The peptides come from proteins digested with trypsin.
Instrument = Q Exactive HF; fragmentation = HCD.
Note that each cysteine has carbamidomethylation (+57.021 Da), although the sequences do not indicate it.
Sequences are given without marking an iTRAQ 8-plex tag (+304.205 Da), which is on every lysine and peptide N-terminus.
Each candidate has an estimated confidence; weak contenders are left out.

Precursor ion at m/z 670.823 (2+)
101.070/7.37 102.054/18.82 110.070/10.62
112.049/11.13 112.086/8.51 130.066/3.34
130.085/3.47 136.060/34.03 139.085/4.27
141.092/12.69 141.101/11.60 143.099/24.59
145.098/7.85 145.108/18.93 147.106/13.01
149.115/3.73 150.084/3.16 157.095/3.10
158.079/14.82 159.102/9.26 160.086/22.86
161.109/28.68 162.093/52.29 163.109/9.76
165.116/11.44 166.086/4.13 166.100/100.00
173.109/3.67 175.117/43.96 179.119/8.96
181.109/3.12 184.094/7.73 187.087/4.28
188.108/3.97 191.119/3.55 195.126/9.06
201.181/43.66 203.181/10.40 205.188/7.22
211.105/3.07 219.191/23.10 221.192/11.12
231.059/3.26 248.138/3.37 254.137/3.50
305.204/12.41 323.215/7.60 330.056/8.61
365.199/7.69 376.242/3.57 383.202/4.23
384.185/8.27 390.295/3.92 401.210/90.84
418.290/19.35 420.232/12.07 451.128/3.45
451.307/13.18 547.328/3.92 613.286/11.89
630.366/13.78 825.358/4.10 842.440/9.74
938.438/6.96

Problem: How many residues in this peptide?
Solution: Its length is 8 residues.

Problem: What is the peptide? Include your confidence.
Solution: LET(ph)PDPER, very high

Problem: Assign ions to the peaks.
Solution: y1 at 175.117 | y3 at 401.210 | y5 at 613.286 | b1 at 418.290 | b2 at 547.328 | y3-H2O at 383.202 | y3-NH3 at 384.185 | y7-H3PO4 at 825.358 | b3-H3PO4 at 630.366 | b5-H3PO4 at 842.440 | a1 at 390.295 | immonium E at 102.054 | immonium R-NH3 at 112.086

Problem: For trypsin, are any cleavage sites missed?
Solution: Zero missed sites.

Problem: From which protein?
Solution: LD28549p (Dmel\CG10973, Q95RI2), residues 34 to 41.

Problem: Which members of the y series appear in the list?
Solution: y1, y3 and y5.